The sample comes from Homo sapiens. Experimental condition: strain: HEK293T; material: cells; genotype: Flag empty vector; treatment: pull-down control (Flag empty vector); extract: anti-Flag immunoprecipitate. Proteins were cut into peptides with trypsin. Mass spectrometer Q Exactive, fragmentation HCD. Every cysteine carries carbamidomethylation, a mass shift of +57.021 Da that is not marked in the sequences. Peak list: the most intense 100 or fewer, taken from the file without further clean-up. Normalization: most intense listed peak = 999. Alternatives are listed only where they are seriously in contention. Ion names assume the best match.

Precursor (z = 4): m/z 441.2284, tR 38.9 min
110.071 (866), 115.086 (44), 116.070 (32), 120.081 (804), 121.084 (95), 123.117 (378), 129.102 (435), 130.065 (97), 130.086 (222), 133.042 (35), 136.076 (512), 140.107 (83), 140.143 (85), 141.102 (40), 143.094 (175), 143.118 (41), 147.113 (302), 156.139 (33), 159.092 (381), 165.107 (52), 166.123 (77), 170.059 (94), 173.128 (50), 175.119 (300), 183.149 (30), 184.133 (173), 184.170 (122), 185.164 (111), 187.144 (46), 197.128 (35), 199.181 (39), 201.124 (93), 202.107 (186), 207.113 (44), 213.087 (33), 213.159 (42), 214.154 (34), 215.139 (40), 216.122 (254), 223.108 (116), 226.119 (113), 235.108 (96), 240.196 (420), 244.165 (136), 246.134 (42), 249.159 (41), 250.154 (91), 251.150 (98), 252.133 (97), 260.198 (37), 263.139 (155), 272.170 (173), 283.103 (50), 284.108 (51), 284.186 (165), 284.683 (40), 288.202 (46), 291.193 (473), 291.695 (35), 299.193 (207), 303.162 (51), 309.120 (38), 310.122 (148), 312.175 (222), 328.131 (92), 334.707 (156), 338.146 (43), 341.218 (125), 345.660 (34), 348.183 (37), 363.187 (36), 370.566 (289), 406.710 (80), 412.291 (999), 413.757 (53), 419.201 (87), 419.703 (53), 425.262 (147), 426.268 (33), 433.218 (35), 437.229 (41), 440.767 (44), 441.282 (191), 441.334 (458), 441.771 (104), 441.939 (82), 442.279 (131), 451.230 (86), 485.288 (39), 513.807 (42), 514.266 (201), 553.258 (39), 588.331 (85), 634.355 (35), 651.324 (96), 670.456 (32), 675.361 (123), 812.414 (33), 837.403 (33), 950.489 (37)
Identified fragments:
| m/z | ion |
|---|---|
| 175.119 | y1 |
| 312.175 | y2 |
| 425.262 | y3 |
| 588.331 | y4 |
| 675.361 | y5 |
| 812.414 | y6 |
| 406.710 | y6^2+ |
| 514.266 | b4 |
| 651.324 | b5 |
| 837.403 | b6 |
| 419.201 | b6^2+ |
| 950.489 | b7 |
| 363.187 | b8^3+ |
| 437.229 | internal HWI |
| 110.071 | Imm-H |
| 136.076 | Imm-Y |
| 159.092 | Imm-W |
| 419.703 | b6^2+ iso1 |
| 426.268 | y3 iso1 |
Candidate sequences:
1. ERLDHWIHSYLHR - 99%
Mods: none | Share of listed intensity explained: 24% | Bonds covered: 9 of 12 | Protein match: 1-phosphatidylinositol 4,5-bisphosphate phosphodiesterase delta-3 (PLCD3, Q8N3E9) | Residues: 181-193